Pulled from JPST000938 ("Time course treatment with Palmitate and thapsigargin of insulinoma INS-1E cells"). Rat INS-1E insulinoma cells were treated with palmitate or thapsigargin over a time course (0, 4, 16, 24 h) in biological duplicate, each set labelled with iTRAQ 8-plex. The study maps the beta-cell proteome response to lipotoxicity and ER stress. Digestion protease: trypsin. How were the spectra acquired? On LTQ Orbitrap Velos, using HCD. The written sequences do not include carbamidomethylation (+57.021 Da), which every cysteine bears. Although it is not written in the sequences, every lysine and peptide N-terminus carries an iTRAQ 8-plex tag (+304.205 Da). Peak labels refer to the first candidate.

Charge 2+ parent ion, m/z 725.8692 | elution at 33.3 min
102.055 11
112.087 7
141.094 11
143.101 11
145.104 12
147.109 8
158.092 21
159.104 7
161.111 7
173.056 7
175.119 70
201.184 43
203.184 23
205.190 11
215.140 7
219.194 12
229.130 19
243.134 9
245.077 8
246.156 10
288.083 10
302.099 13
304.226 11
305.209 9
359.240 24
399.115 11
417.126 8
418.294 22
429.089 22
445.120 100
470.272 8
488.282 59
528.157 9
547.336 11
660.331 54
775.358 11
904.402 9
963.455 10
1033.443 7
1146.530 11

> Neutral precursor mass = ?
1449.724 Da, i.e. (m/z − 1.00728) × 2.

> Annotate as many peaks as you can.
175.12 = y1 +R; 246.16 = y2 +A; 359.24 = y3 +L; 488.28 = y4 +E; 660.33 = y6 +GD; 775.36 = y7 +D; 904.40 = y8 +E; 1033.44 = y9 +E; 418.29 = b1 +L; 547.34 = b2 +E; 963.46 = b6; 158.09 = y1-NH3; 229.13 = y2-NH3; 470.27 = y4-H2O; 173.06 = int DG; 215.14 = int EL-CO; 243.13 = int EL; 245.08 = int ED; 288.08 = int DGD; 302.10 = int EDG; 417.13 = int EDGD; 102.06 = Imm-E; 112.09 = Imm-R-NH3; 305.21 = cleaved tag

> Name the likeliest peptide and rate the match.
LEEDGDELAR
Conf.: 0.99

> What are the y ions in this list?
y1, y2, y3, y4, y6, y7, y8 and y9.

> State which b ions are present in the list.
b1, b2 and b6.

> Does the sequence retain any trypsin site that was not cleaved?
The peptide contains none.